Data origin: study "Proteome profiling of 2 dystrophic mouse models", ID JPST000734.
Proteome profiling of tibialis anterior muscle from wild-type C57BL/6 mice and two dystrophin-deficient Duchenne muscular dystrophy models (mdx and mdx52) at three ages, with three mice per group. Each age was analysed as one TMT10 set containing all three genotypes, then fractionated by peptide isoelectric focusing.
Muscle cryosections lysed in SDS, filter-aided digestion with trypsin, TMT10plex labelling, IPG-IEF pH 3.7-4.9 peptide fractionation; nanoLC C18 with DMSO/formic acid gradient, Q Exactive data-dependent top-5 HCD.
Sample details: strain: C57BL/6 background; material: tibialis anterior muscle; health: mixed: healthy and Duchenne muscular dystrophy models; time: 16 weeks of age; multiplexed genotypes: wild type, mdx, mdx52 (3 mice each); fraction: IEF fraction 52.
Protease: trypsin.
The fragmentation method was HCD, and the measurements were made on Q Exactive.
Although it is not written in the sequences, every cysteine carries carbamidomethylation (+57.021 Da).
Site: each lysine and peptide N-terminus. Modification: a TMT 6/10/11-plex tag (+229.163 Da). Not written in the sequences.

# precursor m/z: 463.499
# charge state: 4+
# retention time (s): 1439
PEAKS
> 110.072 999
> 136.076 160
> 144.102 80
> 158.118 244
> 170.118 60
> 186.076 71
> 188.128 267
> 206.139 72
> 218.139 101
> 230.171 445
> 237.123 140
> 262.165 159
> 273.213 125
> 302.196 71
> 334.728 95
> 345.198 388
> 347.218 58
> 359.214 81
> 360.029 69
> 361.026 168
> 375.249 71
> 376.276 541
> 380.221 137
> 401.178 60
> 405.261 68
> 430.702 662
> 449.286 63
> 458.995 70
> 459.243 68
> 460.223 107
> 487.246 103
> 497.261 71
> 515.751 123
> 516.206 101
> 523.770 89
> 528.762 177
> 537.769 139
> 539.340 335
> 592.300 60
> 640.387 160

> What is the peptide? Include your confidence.
1. DDREDITHTYK	0.99

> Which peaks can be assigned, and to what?
110.072  imm H
136.076  imm Y
230.171  whole tag
345.198  b1
376.276  y1
380.221  y4-H2O++
401.178  internal DRE
430.702  b5++
458.995  precursor-H2O++++
459.243  precursor-NH3++++
460.223  b2
487.246  b6++
516.206  internal DRED
528.762  b7-H2O++
537.769  b7++
539.340  y2
640.387  y3

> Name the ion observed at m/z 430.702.
Peak m/z 430.702 -> b5++: the first 5 residues (DDRED), charge 2+.

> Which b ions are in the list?
b1, b2, b5, b6 and b7.

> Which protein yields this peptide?
Protein-glutamine gamma-glutamyltransferase 2 (Tgm2, P21981), residues 434 to 444.